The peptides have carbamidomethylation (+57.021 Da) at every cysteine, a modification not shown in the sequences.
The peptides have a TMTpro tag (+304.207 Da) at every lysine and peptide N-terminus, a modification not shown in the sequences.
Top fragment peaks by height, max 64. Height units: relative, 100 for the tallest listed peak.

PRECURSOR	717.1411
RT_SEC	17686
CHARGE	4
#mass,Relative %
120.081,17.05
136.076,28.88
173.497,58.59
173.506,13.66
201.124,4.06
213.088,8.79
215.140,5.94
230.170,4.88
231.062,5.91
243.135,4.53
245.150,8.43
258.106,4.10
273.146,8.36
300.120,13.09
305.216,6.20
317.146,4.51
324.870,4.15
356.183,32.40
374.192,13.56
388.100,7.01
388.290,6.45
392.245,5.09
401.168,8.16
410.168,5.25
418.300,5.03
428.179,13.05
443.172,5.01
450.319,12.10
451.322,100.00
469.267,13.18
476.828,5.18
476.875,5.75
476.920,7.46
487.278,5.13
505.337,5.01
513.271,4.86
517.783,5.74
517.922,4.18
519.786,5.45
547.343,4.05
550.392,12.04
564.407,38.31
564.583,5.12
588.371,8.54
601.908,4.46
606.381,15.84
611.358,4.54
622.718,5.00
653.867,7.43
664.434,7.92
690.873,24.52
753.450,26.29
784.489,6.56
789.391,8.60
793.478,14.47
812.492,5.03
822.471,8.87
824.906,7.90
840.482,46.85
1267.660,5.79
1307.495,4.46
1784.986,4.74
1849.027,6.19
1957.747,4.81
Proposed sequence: SLTFSPDSQLLVTASDDGYIK
Chance of being right: 0.90
Close rivals: none
PTMs: only the fixed ones
Elemental formula: C116[13C]14H207N25[15N]4O42
Precursor mass error: +1.7 ppm
Bond coverage: 9 of 20
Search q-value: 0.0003
Protein: Superkiller complex protein 8 (Skic8, Q9ERF3)
Residues: 195-215
Taxon: Mus musculus
Precursor neutral mass: 2864.535 Da
Fragment matches:
* 451.322 = y1+
* 564.407 = y2+
* 784.489 = y4+
* 392.245 = b1+
* 505.337 = b2+
* 606.381 = b3+
* 753.450 = b4+
* 840.482 = b5+
* 1267.660 = b9+
* 588.371 = b3-H2O+
* 822.471 = b5-H2O+
* 812.492 = a5+
* 201.124 = int VT
* 213.088 = int PD
* 215.140 = int LT
* 231.062 = int DD
* 300.120 = int SPD
* 428.179 = int PDSQ
* 120.081 = imm. F
* 136.076 = imm. Y
* 305.216 = intact tag

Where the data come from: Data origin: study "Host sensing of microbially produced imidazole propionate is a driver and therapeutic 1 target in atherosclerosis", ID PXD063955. The sample analysed here came from Mus musculus. The proteins underwent trypsin digestion. Setup: Orbitrap Fusion, HCD.